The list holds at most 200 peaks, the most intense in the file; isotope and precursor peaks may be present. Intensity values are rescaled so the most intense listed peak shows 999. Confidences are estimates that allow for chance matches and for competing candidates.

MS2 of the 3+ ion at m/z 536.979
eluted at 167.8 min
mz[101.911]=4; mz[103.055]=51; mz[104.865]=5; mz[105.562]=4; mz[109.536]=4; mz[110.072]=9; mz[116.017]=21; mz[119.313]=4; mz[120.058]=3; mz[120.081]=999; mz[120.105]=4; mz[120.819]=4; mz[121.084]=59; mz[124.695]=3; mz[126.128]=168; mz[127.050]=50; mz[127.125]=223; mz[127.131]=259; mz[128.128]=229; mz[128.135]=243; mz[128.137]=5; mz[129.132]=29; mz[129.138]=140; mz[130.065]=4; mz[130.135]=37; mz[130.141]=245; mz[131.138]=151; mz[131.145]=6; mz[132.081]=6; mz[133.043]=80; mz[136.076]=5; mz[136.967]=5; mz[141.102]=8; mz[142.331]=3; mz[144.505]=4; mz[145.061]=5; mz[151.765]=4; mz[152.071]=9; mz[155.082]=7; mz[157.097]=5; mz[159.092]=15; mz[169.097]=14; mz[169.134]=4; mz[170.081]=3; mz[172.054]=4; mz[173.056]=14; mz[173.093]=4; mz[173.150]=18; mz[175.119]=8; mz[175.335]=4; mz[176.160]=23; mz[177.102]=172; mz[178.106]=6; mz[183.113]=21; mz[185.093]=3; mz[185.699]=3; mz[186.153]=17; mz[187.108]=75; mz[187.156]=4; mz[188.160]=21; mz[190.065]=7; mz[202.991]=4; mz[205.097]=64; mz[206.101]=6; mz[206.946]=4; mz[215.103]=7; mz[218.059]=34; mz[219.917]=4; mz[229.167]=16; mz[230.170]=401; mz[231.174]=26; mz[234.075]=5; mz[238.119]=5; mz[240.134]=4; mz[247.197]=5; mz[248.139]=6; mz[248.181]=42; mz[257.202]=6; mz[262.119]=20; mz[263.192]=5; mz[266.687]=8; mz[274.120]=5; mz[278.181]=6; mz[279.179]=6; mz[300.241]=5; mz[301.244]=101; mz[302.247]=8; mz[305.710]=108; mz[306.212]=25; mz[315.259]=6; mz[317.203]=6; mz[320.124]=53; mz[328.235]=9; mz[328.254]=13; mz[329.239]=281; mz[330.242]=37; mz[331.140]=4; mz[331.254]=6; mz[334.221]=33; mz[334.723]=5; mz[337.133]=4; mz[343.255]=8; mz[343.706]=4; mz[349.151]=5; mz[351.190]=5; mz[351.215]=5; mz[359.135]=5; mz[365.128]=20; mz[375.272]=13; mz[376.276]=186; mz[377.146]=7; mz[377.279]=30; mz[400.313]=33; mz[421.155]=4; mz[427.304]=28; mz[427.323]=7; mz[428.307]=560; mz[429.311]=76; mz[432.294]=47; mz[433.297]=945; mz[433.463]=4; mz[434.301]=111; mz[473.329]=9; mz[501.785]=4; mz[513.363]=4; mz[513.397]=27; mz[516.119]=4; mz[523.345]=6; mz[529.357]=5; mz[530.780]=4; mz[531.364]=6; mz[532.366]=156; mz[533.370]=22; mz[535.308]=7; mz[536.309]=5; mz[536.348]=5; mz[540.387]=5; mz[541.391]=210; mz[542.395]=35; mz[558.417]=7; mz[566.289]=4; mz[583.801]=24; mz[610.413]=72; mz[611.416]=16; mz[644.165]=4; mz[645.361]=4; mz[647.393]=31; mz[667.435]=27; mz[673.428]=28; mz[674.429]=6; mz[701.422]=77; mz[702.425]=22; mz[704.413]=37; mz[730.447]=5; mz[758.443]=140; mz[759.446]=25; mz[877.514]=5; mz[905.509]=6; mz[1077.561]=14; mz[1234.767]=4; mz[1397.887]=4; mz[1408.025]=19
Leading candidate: (+229.16)-VVIC(+57.02)GFGDVGK(+229.16) 99%
Modifications: a TMT 6/10/11-plex tag on the N-terminus, carbamidomethylation on C4 and a TMT 6/10/11-plex tag on K11 | Measured neutral mass: 1607.915 Da | Order not fixed by the main ion series: none
Fragment ions:
m/z 376.276: y1
m/z 433.297: y2
m/z 532.366: y3
m/z 266.687: y3^2
m/z 647.393: y4
m/z 704.413: y5
m/z 329.239: b1
m/z 428.307: b2
m/z 541.391: b3
m/z 701.422: b4
m/z 758.443: b5
m/z 905.509: b6
m/z 1077.561: b8
m/z 343.706: y5-H2O^2
m/z 301.244: a1
m/z 400.313: a2
m/z 513.397: a3
m/z 673.428: a4
m/z 730.447: a5
m/z 877.514: a6
m/z 145.061: internal GD-CO
m/z 157.097: internal VG
m/z 173.056: internal GD
m/z 177.102: internal GF-CO
m/z 187.108: internal DV-CO
m/z 190.065: internal C(+57.02)G-CO
m/z 205.097: internal GF
m/z 215.103: internal DV
m/z 218.059: internal C(+57.02)G
m/z 262.119: internal GFG
m/z 274.120: internal IC(+57.02)
m/z 320.124: internal FGD
m/z 365.128: internal C(+57.02)GF
m/z 377.146: internal GFGD
m/z 120.081: immonium F
m/z 133.043: immonium C(cam)
m/z 230.170: whole tag
m/z 126.128: tag reporter
m/z 127.125: tag reporter
m/z 127.131: tag reporter
m/z 128.128: tag reporter
m/z 128.135: tag reporter
m/z 128.137: tag reporter
m/z 129.132: tag reporter
m/z 129.138: tag reporter
m/z 130.135: tag reporter
m/z 130.141: tag reporter
m/z 131.138: tag reporter
m/z 131.145: tag reporter
m/z 121.084: immonium F M+1
m/z 178.106: internal GF-CO M+1
m/z 206.101: internal GF M+1
m/z 231.174: whole tag M+1
m/z 302.247: a1 M+1
m/z 330.242: b1 M+1
m/z 377.279: y1 M+1
m/z 429.311: b2 M+1
m/z 434.301: y2 M+1
m/z 533.370: y3 M+1
m/z 542.395: b3 M+1
m/z 674.429: a4 M+1
m/z 702.425: b4 M+1
m/z 759.446: b5 M+1

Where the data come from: The sample originates from Emiliania huxleyi. enzyme=trypsin. Recorded with HCD fragmentation (instrument: Q Exactive HF).